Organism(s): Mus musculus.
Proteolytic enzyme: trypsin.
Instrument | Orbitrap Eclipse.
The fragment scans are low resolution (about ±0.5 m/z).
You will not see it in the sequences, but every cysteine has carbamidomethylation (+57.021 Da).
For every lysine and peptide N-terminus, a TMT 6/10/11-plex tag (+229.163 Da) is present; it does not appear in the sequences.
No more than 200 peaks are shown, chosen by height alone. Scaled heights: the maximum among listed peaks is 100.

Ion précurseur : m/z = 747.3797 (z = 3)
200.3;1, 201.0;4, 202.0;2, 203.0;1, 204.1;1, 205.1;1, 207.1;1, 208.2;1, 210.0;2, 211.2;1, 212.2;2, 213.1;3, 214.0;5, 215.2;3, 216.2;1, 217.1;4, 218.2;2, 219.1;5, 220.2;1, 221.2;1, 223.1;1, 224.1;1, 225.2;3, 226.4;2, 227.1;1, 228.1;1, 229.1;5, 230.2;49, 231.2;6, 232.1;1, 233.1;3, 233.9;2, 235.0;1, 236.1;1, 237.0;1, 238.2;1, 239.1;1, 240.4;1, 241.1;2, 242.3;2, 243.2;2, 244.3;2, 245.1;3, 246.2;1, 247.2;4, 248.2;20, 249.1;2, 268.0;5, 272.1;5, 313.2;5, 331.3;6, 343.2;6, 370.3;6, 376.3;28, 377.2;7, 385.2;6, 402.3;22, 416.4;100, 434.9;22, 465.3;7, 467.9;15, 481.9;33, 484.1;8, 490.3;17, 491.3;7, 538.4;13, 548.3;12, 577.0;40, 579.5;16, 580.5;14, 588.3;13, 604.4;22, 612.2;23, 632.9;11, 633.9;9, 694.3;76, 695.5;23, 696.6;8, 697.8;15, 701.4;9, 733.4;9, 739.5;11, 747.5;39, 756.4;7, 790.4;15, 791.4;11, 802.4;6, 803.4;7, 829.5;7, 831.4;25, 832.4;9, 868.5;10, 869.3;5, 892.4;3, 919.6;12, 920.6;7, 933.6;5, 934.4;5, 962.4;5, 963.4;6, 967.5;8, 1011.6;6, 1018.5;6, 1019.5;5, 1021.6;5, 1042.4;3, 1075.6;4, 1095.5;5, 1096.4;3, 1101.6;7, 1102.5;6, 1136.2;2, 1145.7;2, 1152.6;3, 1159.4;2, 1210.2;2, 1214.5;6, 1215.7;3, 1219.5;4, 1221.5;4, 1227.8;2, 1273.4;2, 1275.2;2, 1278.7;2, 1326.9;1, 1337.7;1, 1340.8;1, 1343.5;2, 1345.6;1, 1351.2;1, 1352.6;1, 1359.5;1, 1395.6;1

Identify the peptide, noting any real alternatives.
{"TFTDHMLM[Oxidation]VEWNNK": "high, 99%"}

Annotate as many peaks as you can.
* 376.3 = y1
* 490.3 = y2
* 604.4 = y3
* 790.4 = y4
* 919.6 = y5
* 1018.5 = y6
* 1278.7 = y8
* 588.3 = y12^3+
* 331.3 = b1
* 579.5 = b3
* 694.3 = b4
* 416.4 = b5^2+
* 962.4 = b6
* 481.9 = b6^2+
* 1075.6 = b7
* 538.4 = b7^2+
* 612.2 = b8^2+
* 831.4 = b5 or y11^2+
* 377.2 = y1 13C
* 491.3 = y2 13C
* 695.5 = b4 13C
* 920.6 = y5 13C